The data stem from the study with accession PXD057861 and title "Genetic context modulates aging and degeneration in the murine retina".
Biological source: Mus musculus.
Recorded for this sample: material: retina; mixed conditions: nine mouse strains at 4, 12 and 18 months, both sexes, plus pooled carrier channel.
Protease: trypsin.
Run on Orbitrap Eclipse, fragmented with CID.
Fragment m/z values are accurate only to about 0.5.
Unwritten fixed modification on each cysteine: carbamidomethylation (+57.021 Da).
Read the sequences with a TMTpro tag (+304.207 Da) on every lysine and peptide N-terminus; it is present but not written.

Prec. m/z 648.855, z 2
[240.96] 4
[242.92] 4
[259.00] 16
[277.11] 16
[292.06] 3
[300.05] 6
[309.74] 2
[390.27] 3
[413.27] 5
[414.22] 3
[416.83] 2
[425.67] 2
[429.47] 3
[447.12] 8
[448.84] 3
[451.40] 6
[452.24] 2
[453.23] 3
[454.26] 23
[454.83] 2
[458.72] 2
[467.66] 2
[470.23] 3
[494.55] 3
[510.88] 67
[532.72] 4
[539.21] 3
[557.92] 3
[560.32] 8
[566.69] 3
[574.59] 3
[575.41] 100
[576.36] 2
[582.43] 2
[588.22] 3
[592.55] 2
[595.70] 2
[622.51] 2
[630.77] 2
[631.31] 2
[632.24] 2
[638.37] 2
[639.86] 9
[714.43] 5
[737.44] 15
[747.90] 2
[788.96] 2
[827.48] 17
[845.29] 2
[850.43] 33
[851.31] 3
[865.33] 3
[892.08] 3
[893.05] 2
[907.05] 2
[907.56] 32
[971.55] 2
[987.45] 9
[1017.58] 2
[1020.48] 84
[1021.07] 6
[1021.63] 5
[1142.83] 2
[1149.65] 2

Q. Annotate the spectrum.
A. 277.11 is y2 +EE, 390.27 is y3 +L, 447.12 is y4 +G, 560.32 is y5 +L, 638.37 is b3 +FAD, 737.44 is b4 +V, 850.43 is b5 +L, 907.56 is b6 +G, 1020.48 is b7 +L, 1149.65 is b8 +E, 259.00 is y2-H2O, 827.48 is y8-H2O, 639.86 is precursor-H2O^2, 851.31 is b5 iso1

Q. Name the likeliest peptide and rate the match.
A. FADVLGLEE (0.99)

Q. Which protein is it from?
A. Ubiquitin carboxyl-terminal hydrolase isozyme L1 (Uchl1, Q9R0P9), residues 28 to 36.

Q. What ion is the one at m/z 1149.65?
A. m/z 1149.65: b8, the first 8 residues (FADVLGLE), charge 1+.

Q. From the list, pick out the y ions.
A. y2, y3, y4 and y5.

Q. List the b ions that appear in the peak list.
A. b3, b4, b5, b6, b7 and b8.